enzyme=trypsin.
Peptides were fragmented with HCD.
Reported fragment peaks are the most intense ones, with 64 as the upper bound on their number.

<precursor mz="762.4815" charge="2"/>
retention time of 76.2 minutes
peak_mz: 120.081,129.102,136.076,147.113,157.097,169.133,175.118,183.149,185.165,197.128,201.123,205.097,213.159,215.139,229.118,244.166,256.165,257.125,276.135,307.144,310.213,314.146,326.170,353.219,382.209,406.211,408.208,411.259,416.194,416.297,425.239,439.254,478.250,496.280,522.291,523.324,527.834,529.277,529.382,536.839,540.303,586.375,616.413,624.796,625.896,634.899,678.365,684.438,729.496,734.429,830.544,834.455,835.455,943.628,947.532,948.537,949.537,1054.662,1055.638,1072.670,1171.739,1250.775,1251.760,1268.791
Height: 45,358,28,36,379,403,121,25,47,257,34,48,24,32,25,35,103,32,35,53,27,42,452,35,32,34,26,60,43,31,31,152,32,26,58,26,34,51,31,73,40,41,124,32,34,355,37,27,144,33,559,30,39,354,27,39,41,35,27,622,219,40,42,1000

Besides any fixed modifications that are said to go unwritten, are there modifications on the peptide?
Yes, it bears carbamylation on the N-terminus.

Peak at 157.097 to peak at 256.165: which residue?
Observed 99.068, residue mass 99.068, matched to valine (V).

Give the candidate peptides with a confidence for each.
(+43.01)-IVPVEITISLLKR
Reliability: 99%

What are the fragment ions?
m/z 129.102: a1
m/z 157.097: b1
m/z 169.133: internal-VP-CO
m/z 175.118: y1
m/z 197.128: internal-VP
m/z 201.123: internal-IS
m/z 215.139: internal-IT
m/z 229.118: internal-VE
m/z 256.165: b2
m/z 326.170: internal-PVE
m/z 353.219: b3
m/z 416.297: y3
m/z 425.239: internal-VPVE
m/z 439.254: internal-PVEI
m/z 527.834: y9-H2O++
m/z 529.382: y4
m/z 536.839: y9++
m/z 540.303: internal-PVEIT
m/z 586.375: y10++
m/z 616.413: y5
m/z 625.896: y11-H2O++
m/z 634.899: y11++
m/z 684.438: y12++
m/z 729.496: y6
m/z 830.544: y7
m/z 943.628: y8
m/z 1054.662: y9-H2O
m/z 1055.638: y9-NH3
m/z 1072.670: y9
m/z 1171.739: y10
m/z 1250.775: y11-H2O
m/z 1251.760: y11-NH3
m/z 1268.791: y11

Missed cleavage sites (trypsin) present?
The sequence shows 1: after K12.

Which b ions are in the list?
b1, b2 and b3.